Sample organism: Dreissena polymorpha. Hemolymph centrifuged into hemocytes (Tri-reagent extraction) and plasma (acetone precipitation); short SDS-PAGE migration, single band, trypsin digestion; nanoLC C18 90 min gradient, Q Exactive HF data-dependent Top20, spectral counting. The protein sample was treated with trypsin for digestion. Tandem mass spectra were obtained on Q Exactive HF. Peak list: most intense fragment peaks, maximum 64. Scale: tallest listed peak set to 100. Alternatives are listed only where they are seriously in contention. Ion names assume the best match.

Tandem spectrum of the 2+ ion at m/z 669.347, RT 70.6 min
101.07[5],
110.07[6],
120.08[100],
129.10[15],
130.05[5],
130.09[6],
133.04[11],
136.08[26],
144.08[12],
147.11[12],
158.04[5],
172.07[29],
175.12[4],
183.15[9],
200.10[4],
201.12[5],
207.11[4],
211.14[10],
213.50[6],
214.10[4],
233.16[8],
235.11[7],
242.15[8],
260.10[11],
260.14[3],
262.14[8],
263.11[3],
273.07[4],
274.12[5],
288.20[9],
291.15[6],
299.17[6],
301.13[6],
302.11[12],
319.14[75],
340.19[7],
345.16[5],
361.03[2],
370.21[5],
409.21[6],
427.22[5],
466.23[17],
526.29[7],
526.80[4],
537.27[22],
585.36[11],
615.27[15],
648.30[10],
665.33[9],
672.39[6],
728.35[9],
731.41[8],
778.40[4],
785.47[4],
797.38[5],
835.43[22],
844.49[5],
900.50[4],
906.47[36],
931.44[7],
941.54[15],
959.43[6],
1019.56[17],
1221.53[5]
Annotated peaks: 120.08 imm F, 319.14 b3, 906.47 y9, 172.07 b2, 835.43 y8, 537.27 y5, 1019.56 y10, 466.23 y4, 129.10 y1-H2O, 147.11 y1, 144.08 a2, 302.11 b3-NH3, 648.30 y6-NH3, 665.33 y6, 262.14 y2, 242.15 internal IQ, 235.11 internal FD-CO, 130.09 y1-NH3, 409.21 y3, 301.13 b3-H2O, 299.17 internal GIQ, 291.15 a3, 370.21 internal AGIQ, 101.07 imm Q, 778.40 y7, 200.10 internal QA, 263.11 internal FD
Peptide: NGFIAGIQAGFDK
Estimated confidence: confident
Other contenders: none found
Calculated mass: 1336.6776 Da | Matched intensity: 63% | Taxon: Dreissena polymorpha | Residues the ladder does not order: N1-G2